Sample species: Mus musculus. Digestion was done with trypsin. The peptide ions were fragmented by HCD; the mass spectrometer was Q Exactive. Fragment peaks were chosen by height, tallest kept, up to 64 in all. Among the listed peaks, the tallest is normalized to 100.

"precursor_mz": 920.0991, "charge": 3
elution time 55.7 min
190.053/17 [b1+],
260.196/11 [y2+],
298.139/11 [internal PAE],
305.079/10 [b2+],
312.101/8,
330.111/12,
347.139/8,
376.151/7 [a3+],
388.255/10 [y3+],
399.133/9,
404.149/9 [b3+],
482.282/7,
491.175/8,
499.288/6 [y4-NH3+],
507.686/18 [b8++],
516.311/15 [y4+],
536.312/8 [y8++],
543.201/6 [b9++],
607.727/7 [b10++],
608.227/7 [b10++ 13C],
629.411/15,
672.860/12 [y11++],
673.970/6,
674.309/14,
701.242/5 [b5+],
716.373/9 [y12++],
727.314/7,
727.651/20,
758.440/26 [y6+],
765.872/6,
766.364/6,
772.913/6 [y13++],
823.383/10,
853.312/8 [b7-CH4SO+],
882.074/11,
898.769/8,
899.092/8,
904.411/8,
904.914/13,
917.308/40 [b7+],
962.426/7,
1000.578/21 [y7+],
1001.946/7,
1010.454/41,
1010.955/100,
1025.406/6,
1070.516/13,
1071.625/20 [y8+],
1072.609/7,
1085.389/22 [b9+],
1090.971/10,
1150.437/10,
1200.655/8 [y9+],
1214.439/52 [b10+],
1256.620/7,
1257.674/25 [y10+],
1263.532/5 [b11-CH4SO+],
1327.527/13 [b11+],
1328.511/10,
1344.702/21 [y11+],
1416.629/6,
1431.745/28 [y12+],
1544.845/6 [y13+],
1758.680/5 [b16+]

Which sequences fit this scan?
* [Acetyl]-M[Oxidation]DVC[Carbamidomethyl]HTDPAELSSGEAK[GG]ELQQIK 90%

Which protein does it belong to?
Cytohesin-4 (Cyth4, Q80YW0), residues 1 to 23.

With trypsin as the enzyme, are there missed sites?
None were missed.